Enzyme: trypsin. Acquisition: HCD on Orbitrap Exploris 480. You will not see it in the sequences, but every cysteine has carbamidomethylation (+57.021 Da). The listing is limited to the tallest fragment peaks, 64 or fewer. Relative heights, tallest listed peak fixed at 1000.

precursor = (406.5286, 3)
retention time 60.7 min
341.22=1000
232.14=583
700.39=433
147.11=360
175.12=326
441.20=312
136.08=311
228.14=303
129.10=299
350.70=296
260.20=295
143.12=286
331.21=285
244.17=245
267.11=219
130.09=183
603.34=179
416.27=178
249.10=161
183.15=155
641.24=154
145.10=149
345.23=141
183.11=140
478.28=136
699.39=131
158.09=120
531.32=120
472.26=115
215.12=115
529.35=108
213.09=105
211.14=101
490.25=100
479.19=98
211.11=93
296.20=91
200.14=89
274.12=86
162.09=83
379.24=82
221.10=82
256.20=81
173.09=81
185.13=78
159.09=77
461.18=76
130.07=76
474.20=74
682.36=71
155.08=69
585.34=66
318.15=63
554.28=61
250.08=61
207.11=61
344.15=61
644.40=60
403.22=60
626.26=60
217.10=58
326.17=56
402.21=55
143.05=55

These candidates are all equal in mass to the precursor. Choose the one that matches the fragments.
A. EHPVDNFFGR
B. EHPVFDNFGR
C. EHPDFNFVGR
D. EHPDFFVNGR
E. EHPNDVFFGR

Answer: C
The counts of b and y ions that match are 3 for A, 3 for B, 7 for C, 5 for D and 3 for E.

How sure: 99%
Fragment ions:
| m/z | ion |
|---|---|
| 158.09 | y1-NH3 |
| 175.12 | y1 |
| 215.12 | y2-NH3 |
| 232.14 | y2 |
| 249.10 | b2-H2O |
| 267.11 | b2 |
| 331.21 | y3 |
| 461.18 | b4-H2O |
| 474.20 | internal PDFN |
| 478.28 | y4 |
| 479.19 | b4 |
| 626.26 | b5 |
Further peaks fit a co-eluting peptide: IPLDDLK, 2+, precursor 407.24. Ions: y1 147.11, b2 211.14, y2 260.20, y4 490.25, b5 554.28, y5 603.34, y6 700.39